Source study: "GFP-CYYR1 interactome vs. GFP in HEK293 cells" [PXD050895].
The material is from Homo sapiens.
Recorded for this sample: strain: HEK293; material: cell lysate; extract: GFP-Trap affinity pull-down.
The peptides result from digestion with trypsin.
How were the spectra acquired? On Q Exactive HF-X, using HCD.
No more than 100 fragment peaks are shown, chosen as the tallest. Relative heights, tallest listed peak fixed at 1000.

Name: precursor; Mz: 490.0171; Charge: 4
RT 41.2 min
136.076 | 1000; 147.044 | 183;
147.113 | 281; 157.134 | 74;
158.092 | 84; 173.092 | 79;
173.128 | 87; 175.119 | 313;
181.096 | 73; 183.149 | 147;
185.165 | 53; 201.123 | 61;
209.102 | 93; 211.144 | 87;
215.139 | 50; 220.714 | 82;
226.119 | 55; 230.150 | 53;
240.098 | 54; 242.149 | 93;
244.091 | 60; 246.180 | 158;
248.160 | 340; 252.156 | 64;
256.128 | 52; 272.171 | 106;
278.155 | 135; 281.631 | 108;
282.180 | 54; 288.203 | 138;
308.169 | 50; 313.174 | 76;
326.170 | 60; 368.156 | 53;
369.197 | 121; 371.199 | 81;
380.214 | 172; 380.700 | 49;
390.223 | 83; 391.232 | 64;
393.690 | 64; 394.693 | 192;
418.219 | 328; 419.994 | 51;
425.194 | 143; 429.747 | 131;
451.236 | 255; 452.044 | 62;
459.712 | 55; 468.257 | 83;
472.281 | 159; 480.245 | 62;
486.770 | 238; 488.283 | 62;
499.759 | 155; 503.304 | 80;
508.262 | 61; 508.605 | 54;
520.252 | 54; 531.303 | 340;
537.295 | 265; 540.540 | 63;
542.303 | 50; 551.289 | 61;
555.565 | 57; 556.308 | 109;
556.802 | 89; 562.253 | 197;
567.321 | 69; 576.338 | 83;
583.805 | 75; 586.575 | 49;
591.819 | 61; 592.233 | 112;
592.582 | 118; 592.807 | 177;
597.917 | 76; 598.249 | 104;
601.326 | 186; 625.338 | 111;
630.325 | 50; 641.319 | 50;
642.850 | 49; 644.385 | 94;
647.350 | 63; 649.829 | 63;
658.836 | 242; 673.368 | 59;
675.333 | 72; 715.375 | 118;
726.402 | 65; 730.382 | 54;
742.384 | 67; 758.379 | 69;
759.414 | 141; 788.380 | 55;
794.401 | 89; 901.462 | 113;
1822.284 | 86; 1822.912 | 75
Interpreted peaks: y_1 at 147.113, b_8 2+ at 451.236, b_7 2+ at 394.693, b_9 2+ at 499.759, y_2 at 278.155, b_8 at 901.462, b_10 2+ at 556.308, b_2 at 209.102, b_10 3+ at 371.199, y_6-NH3 at 758.379, y_3 at 391.232, y_5 at 647.350, b_11 2+ at 591.819, b_6 2+ at 326.170, b_7 at 788.380, y_5-NH3 at 630.325
Proposed sequence: AHQNLSHIPLAQQQLMK [99%]
Modifications: none
Chemical formula: C85H141N27O24S
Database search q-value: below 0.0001
Protein match: Isoform 2 of Ribonucleoprotein PTB-binding 2 (RAVER2, Q9HCJ3-2)
Protein positions: 395-411
Protein's organism: Homo sapiens
Order not fixed by the main ion series: A1-H2, Q3-S6
Further peaks fit a co-eluting peptide: RNFILDQTNVSAAAQRR (4+, m/z 490.77): y_1 at 175.119, b_3 at 418.219, b_4 at 531.303, b_5 at 644.385, b_6 at 759.414